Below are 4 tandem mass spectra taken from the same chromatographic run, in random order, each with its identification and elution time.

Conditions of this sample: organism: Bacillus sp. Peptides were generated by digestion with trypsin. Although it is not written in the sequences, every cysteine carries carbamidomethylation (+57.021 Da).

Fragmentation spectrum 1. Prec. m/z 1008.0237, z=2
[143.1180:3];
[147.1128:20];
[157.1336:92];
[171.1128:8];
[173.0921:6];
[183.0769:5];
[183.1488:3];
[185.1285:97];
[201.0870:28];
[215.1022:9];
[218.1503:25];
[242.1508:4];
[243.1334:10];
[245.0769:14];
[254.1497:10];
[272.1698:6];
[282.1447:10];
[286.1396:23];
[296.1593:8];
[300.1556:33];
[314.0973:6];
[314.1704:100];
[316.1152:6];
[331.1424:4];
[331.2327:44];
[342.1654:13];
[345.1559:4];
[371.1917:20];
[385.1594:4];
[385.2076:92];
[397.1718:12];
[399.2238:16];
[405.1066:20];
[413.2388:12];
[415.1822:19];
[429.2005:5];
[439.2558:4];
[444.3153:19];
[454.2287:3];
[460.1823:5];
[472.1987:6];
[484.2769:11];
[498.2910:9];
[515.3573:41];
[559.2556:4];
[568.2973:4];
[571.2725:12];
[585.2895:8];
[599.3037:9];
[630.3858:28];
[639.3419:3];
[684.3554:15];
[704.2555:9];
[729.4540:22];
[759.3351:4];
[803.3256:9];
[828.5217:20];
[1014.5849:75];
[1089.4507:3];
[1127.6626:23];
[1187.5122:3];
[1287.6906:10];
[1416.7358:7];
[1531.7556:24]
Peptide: AIEAVDECLGEVVDAILAK
Estimated probability: 0.99
Marked peaks:
* 147.1128 = y1 +K
* 218.1503 = y2 +A
* 331.2327 = y3 +L
* 444.3153 = y4 +I
* 515.3573 = y5 +A
* 630.3858 = y6 +D
* 729.4540 = y7 +V
* 828.5217 = y8 +V
* 1014.5849 = y10 +GE
* 1127.6626 = y11 +L
* 1287.6906 = y12 +C
* 1416.7358 = y13 +E
* 1531.7556 = y14 +D
* 185.1285 = b2 +AI
* 314.1704 = b3 +E
* 385.2076 = b4 +A
* 484.2769 = b5 +V
* 599.3037 = b6 +D
* 1187.5122 = b11
* 296.1593 = b3-H2O
* 157.1336 = a2
* 143.1180 = int(AV-CO)
* 171.1128 = int(AV)
* 173.0921 = int(EA-CO)
* 183.0769 = int(EA-H2O)
* 201.0870 = int(EA)
* 215.1022 = int(VD)
* 243.1334 = int(IE)
* 245.0769 = int(DE)
* 282.1447 = int(EAV-H2O)
* 286.1396 = int(AVD)
* 300.1556 = int(EAV)
* 331.1424 = int(CLG)
* 399.2238 = int(LGEV)
* 405.1066 = int(DEC)
* 413.2388 = int(IEAV)
* 415.1822 = int(EAVD)
* 460.1823 = int(ECLG)
RT (min): 83.3

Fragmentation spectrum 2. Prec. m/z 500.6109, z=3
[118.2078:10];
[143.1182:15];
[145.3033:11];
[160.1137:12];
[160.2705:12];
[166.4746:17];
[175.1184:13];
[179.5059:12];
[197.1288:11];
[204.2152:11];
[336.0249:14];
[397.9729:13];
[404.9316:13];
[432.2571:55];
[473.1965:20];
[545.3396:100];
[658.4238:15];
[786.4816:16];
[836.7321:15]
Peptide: NKDDLQQIISAVR
Estimated probability: 0.99
Marked peaks:
* 175.1184 = y1 +R
* 432.2571 = y4 +SAV
* 545.3396 = y5 +I
* 658.4238 = y6 +I
* 786.4816 = y7 +Q
* 473.1965 = b4
RT (min): 57.0

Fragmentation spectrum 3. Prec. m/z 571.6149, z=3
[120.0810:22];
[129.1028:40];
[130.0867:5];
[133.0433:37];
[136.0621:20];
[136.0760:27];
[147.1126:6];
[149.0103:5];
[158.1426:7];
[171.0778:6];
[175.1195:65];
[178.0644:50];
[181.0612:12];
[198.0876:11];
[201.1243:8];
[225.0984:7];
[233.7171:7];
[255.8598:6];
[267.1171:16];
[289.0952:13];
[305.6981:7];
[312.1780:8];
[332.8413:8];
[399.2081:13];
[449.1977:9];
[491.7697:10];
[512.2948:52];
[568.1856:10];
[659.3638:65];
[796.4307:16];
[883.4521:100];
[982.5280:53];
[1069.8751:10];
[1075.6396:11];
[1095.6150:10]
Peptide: CQSNQIVSHFLSHR
Estimated probability: 0.99
Marked peaks:
* 175.1195 = y1 +R
* 312.1780 = y2 +H
* 399.2081 = y3 +S
* 512.2948 = y4 +L
* 659.3638 = y5 +F
* 796.4307 = y6 +H
* 883.4521 = y7 +S
* 982.5280 = y8 +V
* 491.7697 = y8++
* 1095.6150 = y9 +I
* 289.0952 = b2 +CQ
* 133.0433 = a1
* 201.1243 = int(LS)
* 225.0984 = int(SH)
* 120.0810 = immonium F
RT (min): 48.4

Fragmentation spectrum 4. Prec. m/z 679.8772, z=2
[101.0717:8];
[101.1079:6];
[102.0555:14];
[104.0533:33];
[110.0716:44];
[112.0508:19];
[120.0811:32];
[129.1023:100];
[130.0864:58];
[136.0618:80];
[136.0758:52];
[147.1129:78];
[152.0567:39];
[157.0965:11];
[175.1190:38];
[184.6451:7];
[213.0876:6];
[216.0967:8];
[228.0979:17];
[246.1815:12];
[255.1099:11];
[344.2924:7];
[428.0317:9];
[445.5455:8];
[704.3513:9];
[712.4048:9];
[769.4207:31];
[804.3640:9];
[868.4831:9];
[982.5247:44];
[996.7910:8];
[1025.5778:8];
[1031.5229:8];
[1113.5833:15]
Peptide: DRVLVEGVNMVK
Estimated probability: 0.99
Marked peaks:
* 147.1129 = y1 +K
* 246.1815 = y2 +V
* 712.4048 = b6
* 769.4207 = b7 +G
* 868.4831 = b8 +V
* 982.5247 = b9 +N
* 1113.5833 = b10 +M
* 129.1023 = y1-H2O
* 130.0864 = y1-NH3
* 255.1099 = b2-NH3
* 101.1079 = immonium K
* 102.0555 = immonium E
* 104.0533 = immonium M
RT (min): 46.7